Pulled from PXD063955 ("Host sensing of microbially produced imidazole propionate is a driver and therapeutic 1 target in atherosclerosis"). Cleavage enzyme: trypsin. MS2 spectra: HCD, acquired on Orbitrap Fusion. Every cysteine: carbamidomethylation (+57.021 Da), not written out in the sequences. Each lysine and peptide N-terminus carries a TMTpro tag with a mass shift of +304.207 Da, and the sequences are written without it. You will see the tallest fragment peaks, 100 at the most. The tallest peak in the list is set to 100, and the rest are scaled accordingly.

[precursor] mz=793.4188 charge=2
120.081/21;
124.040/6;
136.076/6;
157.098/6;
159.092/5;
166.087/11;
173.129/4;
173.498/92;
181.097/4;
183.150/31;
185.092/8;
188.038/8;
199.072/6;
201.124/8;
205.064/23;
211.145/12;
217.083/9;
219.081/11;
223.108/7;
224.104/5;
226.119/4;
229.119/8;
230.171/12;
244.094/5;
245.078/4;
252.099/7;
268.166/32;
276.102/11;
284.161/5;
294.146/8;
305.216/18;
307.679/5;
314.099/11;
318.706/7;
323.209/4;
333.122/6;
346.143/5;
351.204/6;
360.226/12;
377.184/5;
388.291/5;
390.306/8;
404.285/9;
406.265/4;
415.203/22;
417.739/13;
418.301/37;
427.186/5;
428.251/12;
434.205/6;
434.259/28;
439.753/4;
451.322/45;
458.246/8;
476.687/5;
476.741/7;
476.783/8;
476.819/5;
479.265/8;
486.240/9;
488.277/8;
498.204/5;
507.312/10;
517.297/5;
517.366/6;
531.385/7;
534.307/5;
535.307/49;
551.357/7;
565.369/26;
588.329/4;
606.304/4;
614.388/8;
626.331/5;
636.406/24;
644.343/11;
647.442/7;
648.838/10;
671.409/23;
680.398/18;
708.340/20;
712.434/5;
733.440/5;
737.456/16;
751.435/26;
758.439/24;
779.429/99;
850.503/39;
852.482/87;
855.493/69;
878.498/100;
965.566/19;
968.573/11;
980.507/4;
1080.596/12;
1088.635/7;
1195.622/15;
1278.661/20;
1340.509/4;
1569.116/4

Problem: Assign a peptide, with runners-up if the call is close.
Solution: ETPFVPIGM[Oxidation]AGF (99%)

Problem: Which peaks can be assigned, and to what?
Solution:
b5 878.50
b4 779.43
b2 535.31
a5 850.50
internal-PIG 268.17
b1 434.26
a4 751.44
internal-PIGM[Oxidation] 415.20
imm(F) 120.08
y7 708.34
whole tag 305.22
y1 166.09
internal-GM[Oxidation]A 276.10
y7-CH4SO 644.34
a2 507.31
internal-PIGM[Oxidation]A 486.24
y3 294.15
y2 223.11
b7 1088.64
internal-GM[Oxidation]AG 333.12
y5-CH4SO 434.21
y4-CH4SO 377.18
y5 498.20
b2-H2O 517.30
a1 406.27